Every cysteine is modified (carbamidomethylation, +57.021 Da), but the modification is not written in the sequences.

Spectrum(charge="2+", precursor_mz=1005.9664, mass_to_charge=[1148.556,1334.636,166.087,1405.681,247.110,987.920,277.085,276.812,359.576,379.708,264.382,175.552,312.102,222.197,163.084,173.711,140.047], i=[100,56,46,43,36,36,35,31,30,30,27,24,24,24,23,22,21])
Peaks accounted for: b2 247.110 | y10 1148.556 | y11 1334.636 | y12 1405.681
Call: VM[Oxidation]ETEAWN[Deamidated]DLTDVELTK (likely, 70%); else something unlisted (long shot, 30%)
Neutral mass: 2009.918 Da

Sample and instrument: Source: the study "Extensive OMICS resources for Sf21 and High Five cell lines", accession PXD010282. The study covers Spodoptera frugiperda and Trichoplusia ni. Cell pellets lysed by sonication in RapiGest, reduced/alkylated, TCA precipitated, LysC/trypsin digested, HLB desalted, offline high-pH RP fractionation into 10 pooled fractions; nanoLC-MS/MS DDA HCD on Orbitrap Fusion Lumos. Conditions of this sample: strain: High Five; material: cells; extract: tryptic peptides, high pH reversed-phase prefractionated; method: MaxQuant Andromeda peak list, HCD FTMS. Digestion enzyme: trypsin. The peak lists were processed by MaxQuant, which moves fragments of known charge to their 1+ m/z.